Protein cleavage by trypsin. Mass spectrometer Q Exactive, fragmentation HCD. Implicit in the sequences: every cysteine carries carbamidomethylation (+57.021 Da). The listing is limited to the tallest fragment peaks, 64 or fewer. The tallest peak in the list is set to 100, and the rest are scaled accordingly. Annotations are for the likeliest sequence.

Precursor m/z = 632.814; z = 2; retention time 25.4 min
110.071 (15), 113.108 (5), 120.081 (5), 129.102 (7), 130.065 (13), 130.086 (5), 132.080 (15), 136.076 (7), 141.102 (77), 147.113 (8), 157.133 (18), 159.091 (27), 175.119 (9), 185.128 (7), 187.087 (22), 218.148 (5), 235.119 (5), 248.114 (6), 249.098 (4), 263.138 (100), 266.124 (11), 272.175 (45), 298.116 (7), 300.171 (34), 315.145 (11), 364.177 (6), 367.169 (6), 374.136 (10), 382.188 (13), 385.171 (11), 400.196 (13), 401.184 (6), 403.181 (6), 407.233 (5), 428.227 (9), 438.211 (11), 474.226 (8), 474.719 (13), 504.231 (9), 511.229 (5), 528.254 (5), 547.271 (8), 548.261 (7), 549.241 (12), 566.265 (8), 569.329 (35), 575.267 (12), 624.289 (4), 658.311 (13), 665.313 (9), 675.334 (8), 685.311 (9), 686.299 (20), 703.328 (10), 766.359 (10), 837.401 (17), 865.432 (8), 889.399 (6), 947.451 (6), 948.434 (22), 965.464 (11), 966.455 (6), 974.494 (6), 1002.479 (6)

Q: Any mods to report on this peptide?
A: No, there is none to report.

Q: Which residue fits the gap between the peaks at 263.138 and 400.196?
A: The residue mass of histidine (H) is 137.059, which matches the gap of 137.058.

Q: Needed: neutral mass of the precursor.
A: Result 1263.613 Da; calc: (m/z − 1.00728) × 2.

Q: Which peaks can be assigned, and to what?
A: 263.138 y2 | 400.196 y3 | 528.254 y4 | 665.313 y5 | 766.359 y6 | 837.401 y7 | 965.464 y8 | 300.171 b2 | 428.227 b3 | 865.432 b7 | 1002.479 b8 | 382.188 y3-H2O | 511.229 y4-NH3 | 947.451 y8-H2O | 948.434 y8-NH3 | 474.226 y8-H2O++ | 474.719 y8-NH3++ | 272.175 a2 | 974.494 a8 | 624.289 prec-NH3++ | 235.119 int HP | 266.124 int HQ | 315.145 int WQ | 367.169 int THQ | 403.181 int HQH | 438.211 int QATH | 504.231 int THQH | 110.071 imm H | 120.081 imm F | 159.091 imm W

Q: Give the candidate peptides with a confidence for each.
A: LWQATHQHPF [confident]

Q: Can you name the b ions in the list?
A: b2, b3, b7 and b8.

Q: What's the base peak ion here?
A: m/z 263.138 is identified as y2, representing the last 2 residues (PF), charge 1+.

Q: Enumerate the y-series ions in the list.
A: y2, y3, y4, y5, y6, y7 and y8.